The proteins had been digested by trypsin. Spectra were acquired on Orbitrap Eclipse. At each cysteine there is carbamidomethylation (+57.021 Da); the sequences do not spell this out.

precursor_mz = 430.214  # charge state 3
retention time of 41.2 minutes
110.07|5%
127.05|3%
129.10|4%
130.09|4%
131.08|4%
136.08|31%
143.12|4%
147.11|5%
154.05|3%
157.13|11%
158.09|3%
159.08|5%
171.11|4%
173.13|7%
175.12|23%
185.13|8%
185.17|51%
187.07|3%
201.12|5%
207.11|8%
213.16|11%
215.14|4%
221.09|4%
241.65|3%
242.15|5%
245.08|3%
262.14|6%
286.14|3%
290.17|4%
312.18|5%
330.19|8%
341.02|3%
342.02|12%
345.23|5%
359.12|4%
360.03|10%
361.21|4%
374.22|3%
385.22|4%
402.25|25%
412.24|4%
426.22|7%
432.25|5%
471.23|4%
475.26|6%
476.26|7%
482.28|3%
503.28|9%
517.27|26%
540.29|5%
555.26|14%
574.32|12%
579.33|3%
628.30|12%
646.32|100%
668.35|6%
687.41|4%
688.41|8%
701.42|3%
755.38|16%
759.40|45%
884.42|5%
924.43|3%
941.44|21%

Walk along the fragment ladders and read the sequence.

For the precursor at m/z 430.214 in charge state 3+, the neutral mass is 1287.620 Da.

The y series goes from the C-terminus, and its starting value is water plus a proton (19.018):
y1 175.12: +156.10 = R
y2 312.18: +137.06 = H
y3 426.22: +114.04 = N
y4 555.26: +129.04 = E
y5 668.35: +113.09 = L/I
y6 755.38: +87.03 = S
y7 884.42: +129.04 = E
y8 941.44: +57.02 = G
Gap between the last y ion and the whole peptide (MH+): 347.19 = unidentified residues

Together the steps give [347.19 Da]GESLENHR, with each open stretch written as its mass. Each L may be isoleucine.

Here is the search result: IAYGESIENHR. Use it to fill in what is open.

347.19: IAY, 347.185 by calculation
The peptide's calculated mass is 1287.621 Da.

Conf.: 99%
Assignments:
110.07  immonium H
136.08  immonium Y
157.13  a2
158.09  y1-17
175.12  y1
185.13  b2
312.18  y2
426.22  y3
471.23  y8^2
555.26  y4
668.35  y5
755.38  y6
884.42  y7
924.43  y8-17
941.44  y8